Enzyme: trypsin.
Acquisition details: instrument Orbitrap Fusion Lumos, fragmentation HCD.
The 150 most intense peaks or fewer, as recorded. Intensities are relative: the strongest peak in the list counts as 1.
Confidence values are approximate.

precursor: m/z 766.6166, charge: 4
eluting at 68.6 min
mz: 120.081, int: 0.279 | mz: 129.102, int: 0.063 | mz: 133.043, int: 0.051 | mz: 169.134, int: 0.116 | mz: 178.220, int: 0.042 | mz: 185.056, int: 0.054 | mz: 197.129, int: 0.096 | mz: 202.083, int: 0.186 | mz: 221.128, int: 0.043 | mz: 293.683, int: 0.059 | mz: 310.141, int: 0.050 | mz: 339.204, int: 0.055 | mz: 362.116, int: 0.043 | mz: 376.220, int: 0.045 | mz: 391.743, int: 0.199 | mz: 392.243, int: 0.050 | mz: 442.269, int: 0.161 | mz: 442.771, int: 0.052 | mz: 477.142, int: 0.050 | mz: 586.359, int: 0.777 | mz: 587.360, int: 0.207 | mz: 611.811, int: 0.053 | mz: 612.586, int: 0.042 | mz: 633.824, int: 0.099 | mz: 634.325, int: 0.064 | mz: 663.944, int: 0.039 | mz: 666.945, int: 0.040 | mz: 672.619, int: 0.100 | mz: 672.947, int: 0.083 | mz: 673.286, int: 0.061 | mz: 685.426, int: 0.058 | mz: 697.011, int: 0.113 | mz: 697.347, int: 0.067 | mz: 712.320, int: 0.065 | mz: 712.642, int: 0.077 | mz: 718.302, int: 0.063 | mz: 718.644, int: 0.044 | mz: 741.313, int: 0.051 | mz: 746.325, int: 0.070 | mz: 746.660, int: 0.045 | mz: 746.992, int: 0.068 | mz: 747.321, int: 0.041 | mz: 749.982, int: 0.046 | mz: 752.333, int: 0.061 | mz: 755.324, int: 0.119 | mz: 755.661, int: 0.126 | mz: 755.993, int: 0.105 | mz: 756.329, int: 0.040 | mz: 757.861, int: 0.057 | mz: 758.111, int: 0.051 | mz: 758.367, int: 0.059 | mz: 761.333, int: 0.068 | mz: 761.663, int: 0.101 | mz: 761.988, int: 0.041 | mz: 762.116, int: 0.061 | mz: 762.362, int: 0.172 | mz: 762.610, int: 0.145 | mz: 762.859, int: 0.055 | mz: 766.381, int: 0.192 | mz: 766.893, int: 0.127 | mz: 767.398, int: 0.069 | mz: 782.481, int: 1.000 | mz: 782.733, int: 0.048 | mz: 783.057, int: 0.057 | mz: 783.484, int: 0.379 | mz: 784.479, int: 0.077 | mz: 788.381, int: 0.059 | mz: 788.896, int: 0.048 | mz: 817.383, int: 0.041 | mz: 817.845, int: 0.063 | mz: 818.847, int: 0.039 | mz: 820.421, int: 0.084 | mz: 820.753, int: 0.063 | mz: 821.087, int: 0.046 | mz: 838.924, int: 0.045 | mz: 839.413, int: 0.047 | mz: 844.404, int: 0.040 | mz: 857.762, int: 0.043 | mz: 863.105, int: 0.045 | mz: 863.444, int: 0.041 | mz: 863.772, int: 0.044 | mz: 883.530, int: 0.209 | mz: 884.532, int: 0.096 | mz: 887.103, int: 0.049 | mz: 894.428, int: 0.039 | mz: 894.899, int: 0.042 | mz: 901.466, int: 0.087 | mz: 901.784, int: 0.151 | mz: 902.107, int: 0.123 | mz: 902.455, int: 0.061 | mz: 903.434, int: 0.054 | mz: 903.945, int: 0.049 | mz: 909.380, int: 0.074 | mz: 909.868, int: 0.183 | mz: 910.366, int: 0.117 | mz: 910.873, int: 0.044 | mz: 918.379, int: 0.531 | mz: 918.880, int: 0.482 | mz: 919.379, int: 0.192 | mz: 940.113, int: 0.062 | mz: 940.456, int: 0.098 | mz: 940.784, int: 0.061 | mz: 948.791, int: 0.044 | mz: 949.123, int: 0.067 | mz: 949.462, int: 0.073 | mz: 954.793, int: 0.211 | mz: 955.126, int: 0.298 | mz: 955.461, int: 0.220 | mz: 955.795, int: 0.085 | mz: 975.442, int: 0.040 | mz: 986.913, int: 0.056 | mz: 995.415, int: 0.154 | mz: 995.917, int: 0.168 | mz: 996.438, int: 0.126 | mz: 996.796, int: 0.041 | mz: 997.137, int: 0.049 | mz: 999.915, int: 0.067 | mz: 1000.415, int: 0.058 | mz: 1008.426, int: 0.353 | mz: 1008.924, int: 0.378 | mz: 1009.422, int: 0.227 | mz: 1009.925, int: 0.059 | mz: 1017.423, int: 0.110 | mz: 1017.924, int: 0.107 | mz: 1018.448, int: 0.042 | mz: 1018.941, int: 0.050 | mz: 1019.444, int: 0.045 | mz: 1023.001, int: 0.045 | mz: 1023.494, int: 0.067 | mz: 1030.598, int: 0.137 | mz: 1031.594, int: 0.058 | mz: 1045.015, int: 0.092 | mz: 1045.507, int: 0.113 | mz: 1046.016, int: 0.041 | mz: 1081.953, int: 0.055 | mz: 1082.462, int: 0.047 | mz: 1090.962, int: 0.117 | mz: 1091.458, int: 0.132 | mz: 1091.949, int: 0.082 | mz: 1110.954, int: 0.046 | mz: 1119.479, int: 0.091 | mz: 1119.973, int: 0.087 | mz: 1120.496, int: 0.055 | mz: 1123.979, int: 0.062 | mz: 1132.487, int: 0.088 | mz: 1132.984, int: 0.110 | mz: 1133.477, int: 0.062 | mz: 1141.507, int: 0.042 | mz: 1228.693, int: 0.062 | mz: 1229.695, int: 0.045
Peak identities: 120.081 -> Imm-F, 129.102 -> y1-H2O+, 133.043 -> Imm-C(cam), 169.134 -> internal PV-CO, 185.056 -> b2-NH3+, 197.129 -> internal PV, 202.083 -> b2+, 293.683 -> y5++, 339.204 -> internal PIQ, 362.116 -> b3+, 376.220 -> y3+, 391.743 -> y7++, 392.243 -> y7++ isotope, 442.269 -> y8++, 442.771 -> y8++ isotope, 477.142 -> b4+, 586.359 -> y5+, 587.360 -> y5+ isotope, 685.426 -> y6+, 762.116 -> precursor-H2O++++, 762.362 -> precursor-NH3++++, 762.610 -> precursor-NH3++++ isotope, 762.859 -> precursor-NH3++++ 2nd isotope, 782.481 -> y7+, 782.733 -> y21+++, 783.484 -> y7+ isotope, 788.381 -> y14++, 820.421 -> y22+++, 820.753 -> y22+++ isotope, 821.087 -> y22+++ 2nd isotope, 838.924 -> y15++, 863.105 -> y23+++, 863.444 -> y23+++ isotope, 863.772 -> y23+++ 2nd isotope, 883.530 -> y8+, 884.532 -> y8+ isotope, 894.428 -> y16-H2O++, 901.466 -> y24+++, 903.434 -> y16++, 909.380 -> b16-H2O++, 909.868 -> b16-NH3++, 910.366 -> b16-NH3++ isotope, 910.873 -> b16-NH3++ 2nd isotope, 918.379 -> b16++, 918.880 -> b16++ isotope, 919.379 -> b16++ 2nd isotope, 954.793 -> y25+++, 955.126 -> y25+++ isotope, 955.461 -> y25+++ 2nd isotope, 955.795 -> y25+++ 3rd isotope, 975.442 -> b8+, 1008.426 -> b18-H2O++, 1008.924 -> b18-H2O++ isotope, 1009.422 -> b18-H2O++ 2nd isotope, 1009.925 -> b18-H2O++ 3rd isotope, 1017.423 -> b18++, 1017.924 -> b18++ isotope, 1030.598 -> y9+, 1031.594 -> y9+ isotope, 1045.015 -> y19++, 1081.953 -> b19-H2O++, 1082.462 -> b19-H2O++ isotope, 1090.962 -> b19++, 1091.458 -> b19++ isotope, 1132.487 -> b20-H2O++, 1132.984 -> b20-H2O++ isotope, 1133.477 -> b20-H2O++ 2nd isotope, 1141.507 -> b20++, 1228.693 -> y11+, 1229.695 -> y11+ isotope
Best candidate: SNC[+57.0215]DQLEKPSVETPPDPTFTPVPIQTK + a potassium ion in place of a proton (+37.956 Da) (site open)
Match confidence: 90%
Not ruled out: none